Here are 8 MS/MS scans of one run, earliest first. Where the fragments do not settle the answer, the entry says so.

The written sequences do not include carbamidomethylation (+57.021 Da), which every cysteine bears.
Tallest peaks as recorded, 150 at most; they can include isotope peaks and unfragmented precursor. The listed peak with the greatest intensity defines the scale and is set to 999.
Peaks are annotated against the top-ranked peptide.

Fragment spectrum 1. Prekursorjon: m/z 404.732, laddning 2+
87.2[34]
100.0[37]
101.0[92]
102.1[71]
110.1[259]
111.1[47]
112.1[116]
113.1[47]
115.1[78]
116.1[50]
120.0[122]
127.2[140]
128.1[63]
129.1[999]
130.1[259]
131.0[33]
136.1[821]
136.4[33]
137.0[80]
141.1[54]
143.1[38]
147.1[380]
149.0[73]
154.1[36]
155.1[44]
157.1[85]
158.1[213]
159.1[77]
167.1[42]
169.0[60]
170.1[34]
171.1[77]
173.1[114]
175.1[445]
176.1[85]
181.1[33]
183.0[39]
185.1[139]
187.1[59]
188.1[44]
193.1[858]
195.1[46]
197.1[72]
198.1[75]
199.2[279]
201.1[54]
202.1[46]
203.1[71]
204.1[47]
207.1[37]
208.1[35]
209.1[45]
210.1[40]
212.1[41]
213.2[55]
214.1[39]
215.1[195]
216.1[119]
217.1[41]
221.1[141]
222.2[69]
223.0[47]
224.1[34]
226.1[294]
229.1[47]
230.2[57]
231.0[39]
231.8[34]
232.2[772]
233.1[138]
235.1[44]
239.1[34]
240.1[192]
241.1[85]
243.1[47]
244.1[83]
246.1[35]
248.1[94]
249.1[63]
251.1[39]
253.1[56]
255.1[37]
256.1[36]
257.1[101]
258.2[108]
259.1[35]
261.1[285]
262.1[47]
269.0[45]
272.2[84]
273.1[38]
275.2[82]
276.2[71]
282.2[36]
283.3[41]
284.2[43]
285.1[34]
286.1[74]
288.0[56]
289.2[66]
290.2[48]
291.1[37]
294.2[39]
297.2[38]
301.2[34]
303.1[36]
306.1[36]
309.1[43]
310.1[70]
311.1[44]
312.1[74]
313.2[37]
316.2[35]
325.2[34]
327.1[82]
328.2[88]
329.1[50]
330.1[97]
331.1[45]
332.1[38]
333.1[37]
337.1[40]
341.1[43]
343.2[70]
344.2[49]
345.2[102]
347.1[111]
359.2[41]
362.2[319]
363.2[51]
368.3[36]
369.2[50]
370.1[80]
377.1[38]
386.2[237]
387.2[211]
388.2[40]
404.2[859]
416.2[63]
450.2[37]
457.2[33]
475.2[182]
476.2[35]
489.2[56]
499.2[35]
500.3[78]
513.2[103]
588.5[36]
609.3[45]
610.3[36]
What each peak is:
129.1: y1-18
136.1: immonium Y
147.1: y1
193.1: a2
203.1: b2-18
221.1: b2
244.1: y2-17
261.1: y2
306.1: a3
345.2: y3-17
362.2: y3
363.2: y3 isotope
475.2: y4
476.2: y4 isotope
Candidate peptides:
- GYIITNK [good, 85%]
- none of these [speculative, 15%]

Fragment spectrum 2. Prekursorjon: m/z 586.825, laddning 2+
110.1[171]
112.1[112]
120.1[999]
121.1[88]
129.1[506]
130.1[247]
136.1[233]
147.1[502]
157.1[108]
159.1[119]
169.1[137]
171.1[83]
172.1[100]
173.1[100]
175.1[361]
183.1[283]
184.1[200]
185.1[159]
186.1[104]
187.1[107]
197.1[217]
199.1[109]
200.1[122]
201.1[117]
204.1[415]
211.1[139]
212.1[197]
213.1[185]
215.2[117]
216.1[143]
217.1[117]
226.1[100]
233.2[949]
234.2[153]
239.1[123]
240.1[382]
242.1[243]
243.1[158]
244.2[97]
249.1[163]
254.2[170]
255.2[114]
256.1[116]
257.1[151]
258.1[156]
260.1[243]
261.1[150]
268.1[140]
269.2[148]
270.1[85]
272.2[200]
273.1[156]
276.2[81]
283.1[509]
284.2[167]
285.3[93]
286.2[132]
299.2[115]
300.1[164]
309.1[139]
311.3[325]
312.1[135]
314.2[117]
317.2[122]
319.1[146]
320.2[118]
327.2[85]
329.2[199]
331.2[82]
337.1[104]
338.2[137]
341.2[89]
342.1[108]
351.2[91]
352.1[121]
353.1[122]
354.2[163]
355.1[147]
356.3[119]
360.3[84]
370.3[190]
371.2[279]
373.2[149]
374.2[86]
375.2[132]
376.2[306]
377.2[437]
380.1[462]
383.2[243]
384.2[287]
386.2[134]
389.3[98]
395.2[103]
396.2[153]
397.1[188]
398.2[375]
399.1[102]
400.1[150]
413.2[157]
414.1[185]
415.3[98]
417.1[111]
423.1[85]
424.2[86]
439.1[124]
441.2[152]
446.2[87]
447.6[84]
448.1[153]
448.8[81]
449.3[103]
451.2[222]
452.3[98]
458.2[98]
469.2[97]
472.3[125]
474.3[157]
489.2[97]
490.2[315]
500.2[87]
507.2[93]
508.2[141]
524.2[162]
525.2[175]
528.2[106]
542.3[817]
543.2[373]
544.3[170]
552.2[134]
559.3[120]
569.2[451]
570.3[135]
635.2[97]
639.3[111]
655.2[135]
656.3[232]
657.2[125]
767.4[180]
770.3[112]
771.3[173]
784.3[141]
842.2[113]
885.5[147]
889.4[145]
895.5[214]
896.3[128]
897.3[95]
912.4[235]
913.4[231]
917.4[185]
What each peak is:
129.1: y1-18
147.1: y1
233.2: a2
260.1: y2
371.2: b3-18 or y3-17
389.3: b3
500.2: b4-17
542.3: y5
543.2: y5 isotope
656.3: y6
657.2: y6 isotope
784.3: y7
912.4: y8
Candidate peptides:
- FIQQNPGQLK [fair, 80%]
- none of these [speculative, 20%]

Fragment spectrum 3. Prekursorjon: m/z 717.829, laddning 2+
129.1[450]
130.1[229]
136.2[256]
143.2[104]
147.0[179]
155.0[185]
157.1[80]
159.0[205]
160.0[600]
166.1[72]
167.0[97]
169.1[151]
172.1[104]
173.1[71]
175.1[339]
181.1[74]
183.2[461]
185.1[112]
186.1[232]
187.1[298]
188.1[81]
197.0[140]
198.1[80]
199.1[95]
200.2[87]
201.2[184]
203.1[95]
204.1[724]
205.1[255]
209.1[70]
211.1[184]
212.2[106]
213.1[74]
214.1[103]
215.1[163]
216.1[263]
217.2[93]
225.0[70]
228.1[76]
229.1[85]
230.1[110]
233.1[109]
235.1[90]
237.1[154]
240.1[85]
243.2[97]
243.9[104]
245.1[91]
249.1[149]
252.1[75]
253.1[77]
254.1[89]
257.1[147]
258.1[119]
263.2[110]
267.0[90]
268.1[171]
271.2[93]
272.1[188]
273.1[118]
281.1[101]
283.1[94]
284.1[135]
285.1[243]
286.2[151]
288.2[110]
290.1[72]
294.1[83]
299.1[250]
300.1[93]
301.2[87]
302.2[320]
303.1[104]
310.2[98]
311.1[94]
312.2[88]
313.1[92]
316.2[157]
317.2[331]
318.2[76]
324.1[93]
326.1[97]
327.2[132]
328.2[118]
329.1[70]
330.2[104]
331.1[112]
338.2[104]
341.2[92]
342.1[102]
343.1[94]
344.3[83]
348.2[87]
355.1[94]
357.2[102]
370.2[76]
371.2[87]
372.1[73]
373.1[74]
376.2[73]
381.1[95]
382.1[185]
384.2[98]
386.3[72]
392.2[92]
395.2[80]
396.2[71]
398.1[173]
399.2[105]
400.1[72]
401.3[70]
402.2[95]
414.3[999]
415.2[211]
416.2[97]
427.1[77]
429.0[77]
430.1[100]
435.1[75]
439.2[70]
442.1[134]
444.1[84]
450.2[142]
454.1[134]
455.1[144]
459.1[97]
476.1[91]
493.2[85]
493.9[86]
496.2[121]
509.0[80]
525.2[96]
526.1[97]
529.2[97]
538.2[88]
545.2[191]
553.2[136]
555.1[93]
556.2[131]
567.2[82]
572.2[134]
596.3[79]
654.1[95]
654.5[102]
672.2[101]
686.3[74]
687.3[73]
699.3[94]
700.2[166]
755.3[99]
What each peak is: nothing assigned
Candidate peptides: unidentified

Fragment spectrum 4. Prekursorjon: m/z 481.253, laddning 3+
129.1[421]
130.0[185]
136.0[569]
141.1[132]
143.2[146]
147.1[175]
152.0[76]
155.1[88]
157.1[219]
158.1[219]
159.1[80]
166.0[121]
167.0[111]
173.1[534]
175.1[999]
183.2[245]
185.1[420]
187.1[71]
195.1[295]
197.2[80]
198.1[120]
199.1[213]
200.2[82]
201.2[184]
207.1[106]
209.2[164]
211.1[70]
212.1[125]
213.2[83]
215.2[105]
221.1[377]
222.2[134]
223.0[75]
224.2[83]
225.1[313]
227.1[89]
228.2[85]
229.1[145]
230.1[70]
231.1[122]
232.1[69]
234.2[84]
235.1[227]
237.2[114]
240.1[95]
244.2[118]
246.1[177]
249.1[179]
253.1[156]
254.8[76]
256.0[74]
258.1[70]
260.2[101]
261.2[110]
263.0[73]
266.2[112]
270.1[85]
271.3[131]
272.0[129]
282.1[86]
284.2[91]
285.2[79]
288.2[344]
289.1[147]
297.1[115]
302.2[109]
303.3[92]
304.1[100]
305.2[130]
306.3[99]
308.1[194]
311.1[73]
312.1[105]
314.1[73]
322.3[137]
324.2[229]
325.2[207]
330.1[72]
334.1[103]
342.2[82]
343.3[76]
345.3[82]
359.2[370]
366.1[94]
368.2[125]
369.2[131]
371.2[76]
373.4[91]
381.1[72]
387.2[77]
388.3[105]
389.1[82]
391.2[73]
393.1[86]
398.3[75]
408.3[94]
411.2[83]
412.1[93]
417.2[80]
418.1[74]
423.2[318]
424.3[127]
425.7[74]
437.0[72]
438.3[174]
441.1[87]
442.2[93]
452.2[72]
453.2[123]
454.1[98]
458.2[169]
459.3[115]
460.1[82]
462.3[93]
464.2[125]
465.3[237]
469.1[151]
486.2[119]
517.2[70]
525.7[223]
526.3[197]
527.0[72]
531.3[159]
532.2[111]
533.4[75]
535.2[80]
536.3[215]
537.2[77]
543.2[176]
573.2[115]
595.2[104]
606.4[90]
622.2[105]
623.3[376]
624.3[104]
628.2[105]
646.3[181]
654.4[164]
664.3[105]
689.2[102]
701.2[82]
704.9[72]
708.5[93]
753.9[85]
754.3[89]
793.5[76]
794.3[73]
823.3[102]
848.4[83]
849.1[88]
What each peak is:
136.0: immonium Y
175.1: y1
258.1: b2
322.3: y2
423.2: y3
424.3: y3 isotope
486.2: b4
536.3: y4
537.2: y4 isotope
623.3: y5
624.3: y5 isotope
793.5: y7
Candidate peptides:
- KENNYGLSITFR [firm, 98%]

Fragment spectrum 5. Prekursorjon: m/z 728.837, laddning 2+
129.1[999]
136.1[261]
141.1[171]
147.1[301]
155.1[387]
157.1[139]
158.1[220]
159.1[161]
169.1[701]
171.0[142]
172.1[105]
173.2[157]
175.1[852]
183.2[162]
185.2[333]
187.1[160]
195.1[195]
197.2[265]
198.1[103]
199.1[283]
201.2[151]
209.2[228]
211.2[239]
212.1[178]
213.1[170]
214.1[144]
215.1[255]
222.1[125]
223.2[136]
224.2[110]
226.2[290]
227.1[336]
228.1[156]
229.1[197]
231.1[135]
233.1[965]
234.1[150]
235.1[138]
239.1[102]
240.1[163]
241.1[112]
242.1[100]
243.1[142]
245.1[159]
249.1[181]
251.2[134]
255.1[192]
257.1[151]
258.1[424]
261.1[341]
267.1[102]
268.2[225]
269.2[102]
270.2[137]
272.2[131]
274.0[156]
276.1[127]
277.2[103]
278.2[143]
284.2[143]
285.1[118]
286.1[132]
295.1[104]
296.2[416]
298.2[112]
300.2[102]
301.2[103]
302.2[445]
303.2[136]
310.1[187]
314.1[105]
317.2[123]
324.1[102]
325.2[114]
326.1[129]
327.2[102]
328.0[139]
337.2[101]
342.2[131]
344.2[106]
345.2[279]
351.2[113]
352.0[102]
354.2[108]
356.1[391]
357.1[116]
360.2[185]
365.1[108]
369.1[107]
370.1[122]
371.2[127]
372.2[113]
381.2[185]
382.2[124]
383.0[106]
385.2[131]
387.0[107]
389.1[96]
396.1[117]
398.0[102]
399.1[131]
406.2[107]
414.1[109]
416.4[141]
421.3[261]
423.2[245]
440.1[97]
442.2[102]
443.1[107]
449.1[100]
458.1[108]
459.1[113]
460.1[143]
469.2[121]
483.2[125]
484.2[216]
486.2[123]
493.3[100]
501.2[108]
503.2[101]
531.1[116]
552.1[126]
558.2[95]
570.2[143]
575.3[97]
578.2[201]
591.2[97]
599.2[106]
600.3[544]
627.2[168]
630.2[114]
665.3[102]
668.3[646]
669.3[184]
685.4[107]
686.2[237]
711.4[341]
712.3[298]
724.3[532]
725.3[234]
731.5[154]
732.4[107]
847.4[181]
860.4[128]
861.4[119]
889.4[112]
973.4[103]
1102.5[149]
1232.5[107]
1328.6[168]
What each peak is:
129.1: y1-18
147.1: y1
233.1: a2
243.1: b2-18
261.1: b2
276.1: y2
342.2: b3-18
360.2: b3
423.2: y3
570.2: y4
600.3: b5-18
627.2: y5
724.3: y6
725.3: y6 isotope
Candidate peptides:
- M[Oxidation]LVEEDPGFFEK [good, 90%]

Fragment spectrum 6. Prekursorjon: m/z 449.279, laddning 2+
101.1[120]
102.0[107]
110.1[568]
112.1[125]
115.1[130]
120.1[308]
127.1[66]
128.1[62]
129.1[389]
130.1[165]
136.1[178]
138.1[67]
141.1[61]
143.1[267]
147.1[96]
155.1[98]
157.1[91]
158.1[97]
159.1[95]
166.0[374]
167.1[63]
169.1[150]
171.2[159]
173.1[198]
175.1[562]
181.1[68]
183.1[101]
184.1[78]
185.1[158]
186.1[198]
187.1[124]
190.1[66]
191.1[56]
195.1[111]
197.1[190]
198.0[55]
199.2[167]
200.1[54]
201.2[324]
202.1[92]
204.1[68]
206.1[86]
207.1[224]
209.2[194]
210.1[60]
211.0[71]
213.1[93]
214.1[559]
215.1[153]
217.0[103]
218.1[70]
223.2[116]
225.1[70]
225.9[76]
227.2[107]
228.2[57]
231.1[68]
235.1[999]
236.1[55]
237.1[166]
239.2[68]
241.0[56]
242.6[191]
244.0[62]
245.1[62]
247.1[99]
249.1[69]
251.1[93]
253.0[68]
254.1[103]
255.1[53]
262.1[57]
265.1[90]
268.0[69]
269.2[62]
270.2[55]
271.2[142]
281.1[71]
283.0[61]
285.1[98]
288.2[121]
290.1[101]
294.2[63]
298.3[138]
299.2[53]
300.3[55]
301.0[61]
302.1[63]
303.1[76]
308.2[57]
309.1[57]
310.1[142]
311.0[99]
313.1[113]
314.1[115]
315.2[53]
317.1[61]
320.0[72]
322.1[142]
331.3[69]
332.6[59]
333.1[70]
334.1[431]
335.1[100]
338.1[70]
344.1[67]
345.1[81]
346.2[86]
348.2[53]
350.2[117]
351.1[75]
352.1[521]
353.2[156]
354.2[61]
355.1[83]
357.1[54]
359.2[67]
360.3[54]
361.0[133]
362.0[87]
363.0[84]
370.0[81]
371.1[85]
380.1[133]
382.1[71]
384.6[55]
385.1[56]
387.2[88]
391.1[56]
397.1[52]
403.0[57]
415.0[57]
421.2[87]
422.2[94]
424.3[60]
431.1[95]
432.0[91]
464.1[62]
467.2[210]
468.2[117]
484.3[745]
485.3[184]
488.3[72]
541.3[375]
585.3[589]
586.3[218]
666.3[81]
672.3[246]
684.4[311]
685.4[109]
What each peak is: nothing assigned
Candidate peptides: unassigned

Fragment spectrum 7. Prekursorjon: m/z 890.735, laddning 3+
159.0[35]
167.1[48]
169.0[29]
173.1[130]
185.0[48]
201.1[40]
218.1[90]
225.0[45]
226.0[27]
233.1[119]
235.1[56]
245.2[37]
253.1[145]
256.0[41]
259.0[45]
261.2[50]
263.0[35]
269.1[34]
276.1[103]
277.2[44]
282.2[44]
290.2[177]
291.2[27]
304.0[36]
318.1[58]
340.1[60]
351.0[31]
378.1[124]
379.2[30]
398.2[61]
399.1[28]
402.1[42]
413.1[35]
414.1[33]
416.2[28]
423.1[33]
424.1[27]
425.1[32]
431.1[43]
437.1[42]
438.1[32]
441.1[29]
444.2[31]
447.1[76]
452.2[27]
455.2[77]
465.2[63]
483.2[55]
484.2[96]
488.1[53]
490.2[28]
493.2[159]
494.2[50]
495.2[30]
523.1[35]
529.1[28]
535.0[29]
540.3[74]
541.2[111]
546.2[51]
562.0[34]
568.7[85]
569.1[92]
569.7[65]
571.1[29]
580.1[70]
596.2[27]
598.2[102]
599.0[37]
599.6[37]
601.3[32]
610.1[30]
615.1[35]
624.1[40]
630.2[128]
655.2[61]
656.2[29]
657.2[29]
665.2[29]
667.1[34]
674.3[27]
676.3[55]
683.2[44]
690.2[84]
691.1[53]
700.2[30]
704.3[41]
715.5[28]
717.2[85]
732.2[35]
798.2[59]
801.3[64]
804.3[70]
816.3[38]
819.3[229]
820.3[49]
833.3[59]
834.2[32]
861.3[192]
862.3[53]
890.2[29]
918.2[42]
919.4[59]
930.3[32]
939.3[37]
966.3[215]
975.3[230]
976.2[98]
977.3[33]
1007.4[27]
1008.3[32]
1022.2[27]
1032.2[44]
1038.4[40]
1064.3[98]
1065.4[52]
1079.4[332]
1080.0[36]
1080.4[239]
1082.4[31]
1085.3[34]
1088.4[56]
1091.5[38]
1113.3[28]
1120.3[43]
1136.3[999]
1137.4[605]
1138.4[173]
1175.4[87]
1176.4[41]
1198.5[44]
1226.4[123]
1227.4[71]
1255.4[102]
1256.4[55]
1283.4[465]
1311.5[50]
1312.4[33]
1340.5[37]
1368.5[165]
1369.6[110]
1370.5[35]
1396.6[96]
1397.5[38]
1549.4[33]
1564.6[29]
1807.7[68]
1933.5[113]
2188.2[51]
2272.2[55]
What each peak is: nothing assigned
Candidate peptides: no peptide assigned

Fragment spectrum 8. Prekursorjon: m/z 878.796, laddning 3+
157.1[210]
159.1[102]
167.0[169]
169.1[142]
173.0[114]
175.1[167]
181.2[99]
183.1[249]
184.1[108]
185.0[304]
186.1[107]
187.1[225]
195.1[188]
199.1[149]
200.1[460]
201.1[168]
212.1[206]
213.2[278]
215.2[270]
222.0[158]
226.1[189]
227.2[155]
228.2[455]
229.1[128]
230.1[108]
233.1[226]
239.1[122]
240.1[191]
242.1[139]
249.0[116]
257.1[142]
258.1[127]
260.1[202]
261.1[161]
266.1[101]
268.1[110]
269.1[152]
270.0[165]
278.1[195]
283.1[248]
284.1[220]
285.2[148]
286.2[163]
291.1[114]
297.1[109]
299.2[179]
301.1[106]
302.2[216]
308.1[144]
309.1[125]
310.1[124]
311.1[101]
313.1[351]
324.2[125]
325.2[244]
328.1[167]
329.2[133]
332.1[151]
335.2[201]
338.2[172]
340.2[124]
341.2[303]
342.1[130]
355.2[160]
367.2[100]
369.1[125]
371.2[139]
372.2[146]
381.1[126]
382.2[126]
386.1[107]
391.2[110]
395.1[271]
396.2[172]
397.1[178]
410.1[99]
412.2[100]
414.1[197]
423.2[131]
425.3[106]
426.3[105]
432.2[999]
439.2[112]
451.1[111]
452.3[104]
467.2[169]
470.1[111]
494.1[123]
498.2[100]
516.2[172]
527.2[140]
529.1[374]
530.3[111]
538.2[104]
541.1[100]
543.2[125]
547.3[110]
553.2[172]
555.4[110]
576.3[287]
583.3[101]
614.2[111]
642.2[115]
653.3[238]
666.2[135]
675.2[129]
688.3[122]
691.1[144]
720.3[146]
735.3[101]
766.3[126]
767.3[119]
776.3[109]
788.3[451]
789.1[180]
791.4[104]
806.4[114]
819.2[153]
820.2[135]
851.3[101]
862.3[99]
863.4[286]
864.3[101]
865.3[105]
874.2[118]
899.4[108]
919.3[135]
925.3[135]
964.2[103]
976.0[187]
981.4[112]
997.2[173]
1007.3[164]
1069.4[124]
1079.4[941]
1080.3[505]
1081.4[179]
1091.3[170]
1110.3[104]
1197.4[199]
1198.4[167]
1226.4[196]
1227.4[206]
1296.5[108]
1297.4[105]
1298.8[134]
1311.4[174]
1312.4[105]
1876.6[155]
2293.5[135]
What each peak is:
157.1: a2 or b3^2+
167.0: b2-18
185.0: b2
242.1: y2-18
260.1: y2
313.1: b3
397.1: b4-17
414.1: b4
527.2: b5
576.3: y5
691.1: y6
788.3: y7
789.1: y7 isotope
925.3: y8
Candidate peptides:
- IAQTLLNLAKQPDAMTHPDGMQIK [fair, 80%]
- none of these [speculative, 20%]

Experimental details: Organism(s): Escherichia coli. The study compares the proteome of an ancestral methanol-dependent Escherichia coli strain (BW25113 ΔfrmA ΔtpiA expressing mdh, hps and phi) grown on methanol plus pyruvate with that of an evolved synthetic methylotroph grown on methanol alone. Five biological replicate cultures per strain were harvested at mid-exponential phase and analysed by label-free proteomics. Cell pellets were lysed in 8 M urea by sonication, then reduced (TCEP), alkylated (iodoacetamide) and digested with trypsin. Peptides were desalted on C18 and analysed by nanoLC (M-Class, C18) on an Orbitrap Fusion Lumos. Sample conditions: material: cells. Protease for the digest: trypsin. Instrument of acquisition: Orbitrap Fusion Lumos. Fragment masses are of low resolution, good to about 0.5 m/z.